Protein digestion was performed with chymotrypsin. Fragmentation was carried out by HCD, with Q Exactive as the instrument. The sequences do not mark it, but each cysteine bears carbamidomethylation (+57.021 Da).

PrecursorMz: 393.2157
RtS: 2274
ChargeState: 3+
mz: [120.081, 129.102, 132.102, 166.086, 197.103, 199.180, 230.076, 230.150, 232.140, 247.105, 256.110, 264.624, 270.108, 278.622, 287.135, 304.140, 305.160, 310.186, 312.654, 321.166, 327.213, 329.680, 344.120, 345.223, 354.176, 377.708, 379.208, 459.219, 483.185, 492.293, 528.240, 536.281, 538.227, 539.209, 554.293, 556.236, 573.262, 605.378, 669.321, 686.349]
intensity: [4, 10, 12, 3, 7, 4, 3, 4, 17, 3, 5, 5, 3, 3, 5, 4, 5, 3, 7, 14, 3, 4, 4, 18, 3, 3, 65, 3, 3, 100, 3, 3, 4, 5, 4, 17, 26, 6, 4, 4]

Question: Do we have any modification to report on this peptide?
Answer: Negative.

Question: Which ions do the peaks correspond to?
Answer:
F immonium 120.081
y1 166.086
internal DN 230.076
b2 230.150
b5-17^2 278.622
b5^2 287.135
y2-17 305.160
internal LGR 327.213
internal DNN 344.120
y3 379.208
b4 459.219
y4 492.293
b5-17 556.236
b5 573.262
y5 605.378
b6-17 669.321
b6 686.349

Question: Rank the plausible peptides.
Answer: {"TKDNNLLGRF": "99%"}

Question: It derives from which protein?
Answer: Heat shock 70 kDa protein 1-like (HSPA1L, P34931), residues 452 to 461; it is shared, with other genes numbering 2.

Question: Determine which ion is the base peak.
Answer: m/z 492.293 is due to y4, that is, the last 4 residues (LGRF), charge 1+.